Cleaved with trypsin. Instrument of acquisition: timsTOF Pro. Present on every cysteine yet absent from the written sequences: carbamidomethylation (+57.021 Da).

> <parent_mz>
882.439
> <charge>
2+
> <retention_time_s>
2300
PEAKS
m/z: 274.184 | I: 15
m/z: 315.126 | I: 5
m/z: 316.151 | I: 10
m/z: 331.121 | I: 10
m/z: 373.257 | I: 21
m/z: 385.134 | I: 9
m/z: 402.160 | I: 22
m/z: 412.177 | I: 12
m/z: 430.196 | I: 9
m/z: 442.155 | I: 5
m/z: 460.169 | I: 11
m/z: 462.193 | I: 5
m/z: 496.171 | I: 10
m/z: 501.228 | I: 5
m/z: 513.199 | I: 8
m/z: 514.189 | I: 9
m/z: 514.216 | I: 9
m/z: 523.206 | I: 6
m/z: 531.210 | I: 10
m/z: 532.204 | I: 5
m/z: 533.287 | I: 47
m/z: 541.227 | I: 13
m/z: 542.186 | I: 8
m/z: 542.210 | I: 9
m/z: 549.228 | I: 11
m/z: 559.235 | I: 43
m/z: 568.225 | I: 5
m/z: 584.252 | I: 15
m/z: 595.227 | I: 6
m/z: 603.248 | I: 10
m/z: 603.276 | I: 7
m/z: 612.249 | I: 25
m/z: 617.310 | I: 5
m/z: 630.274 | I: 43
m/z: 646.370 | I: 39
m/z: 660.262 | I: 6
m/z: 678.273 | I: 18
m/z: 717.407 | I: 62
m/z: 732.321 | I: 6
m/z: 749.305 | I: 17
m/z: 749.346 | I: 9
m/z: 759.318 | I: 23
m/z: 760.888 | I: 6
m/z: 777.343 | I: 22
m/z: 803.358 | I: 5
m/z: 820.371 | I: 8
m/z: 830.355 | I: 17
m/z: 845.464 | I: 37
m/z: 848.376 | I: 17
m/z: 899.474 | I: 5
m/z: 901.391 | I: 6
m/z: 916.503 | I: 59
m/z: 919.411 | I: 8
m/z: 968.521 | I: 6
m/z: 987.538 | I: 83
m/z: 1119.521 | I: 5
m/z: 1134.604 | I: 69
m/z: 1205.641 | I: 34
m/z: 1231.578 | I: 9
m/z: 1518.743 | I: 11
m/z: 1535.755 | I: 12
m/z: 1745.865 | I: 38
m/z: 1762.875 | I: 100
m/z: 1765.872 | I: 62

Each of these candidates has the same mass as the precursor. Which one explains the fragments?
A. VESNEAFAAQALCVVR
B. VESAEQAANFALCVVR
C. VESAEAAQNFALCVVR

Answer: A (VESNEAFAAQALCVVR). Series b and y, matched ions: 19 for A, 8 for B and 8 for C.

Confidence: secure
Peaks accounted for:
| m/z | ion |
|---|---|
| 274.184 | y_2 |
| 316.151 | b_3 |
| 373.257 | y_3 |
| 402.160 | int SNEA |
| 412.177 | b_4-H2O |
| 430.196 | b_4 |
| 460.169 | int ESNE |
| 533.287 | y_4 |
| 541.227 | b_5-H2O |
| 542.210 | b_5-NH3 |
| 559.235 | b_5 |
| 630.274 | b_6 |
| 646.370 | y_5 |
| 717.407 | y_6 |
| 749.346 | a_7 |
| 759.318 | b_7-H2O |
| 777.343 | b_7 |
| 830.355 | b_8-H2O |
| 845.464 | y_7 |
| 848.376 | b_8 |
| 899.474 | y_8-NH3 |
| 901.391 | b_9-H2O |
| 916.503 | y_8 |
| 919.411 | b_9 |
| 987.538 | y_9 |
| 1134.604 | y_10 |
| 1205.641 | y_11 |
| 1231.578 | b_12 |
| 1518.743 | y_14-NH3 |
| 1535.755 | y_14 |